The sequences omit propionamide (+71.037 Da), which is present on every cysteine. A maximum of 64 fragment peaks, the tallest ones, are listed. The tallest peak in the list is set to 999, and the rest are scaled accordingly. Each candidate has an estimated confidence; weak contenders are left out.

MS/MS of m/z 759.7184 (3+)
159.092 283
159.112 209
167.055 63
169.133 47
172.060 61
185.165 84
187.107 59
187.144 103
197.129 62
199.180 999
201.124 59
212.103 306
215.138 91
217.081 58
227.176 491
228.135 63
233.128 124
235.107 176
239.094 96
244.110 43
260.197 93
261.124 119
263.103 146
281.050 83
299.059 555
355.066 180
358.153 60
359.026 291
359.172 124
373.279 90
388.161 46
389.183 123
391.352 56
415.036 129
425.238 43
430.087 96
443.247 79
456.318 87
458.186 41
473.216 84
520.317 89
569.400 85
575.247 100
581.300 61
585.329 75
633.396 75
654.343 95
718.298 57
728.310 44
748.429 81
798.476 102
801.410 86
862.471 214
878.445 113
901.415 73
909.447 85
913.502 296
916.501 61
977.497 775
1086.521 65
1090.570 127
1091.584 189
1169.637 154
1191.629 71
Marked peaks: none made
Top hit: no reliable match
Measured neutral mass: 2276.133 Da

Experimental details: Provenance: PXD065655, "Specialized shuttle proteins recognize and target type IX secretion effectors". The biological material was derived from Flavobacterium johnsoniae. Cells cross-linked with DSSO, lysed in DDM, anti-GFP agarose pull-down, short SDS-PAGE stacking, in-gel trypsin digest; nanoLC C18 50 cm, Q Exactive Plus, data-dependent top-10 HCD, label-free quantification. Proteolytic enzyme: trypsin. Tandem mass spectra were obtained on Q Exactive Plus. Fragments with a clear isotope pattern were recalculated as singly charged ions.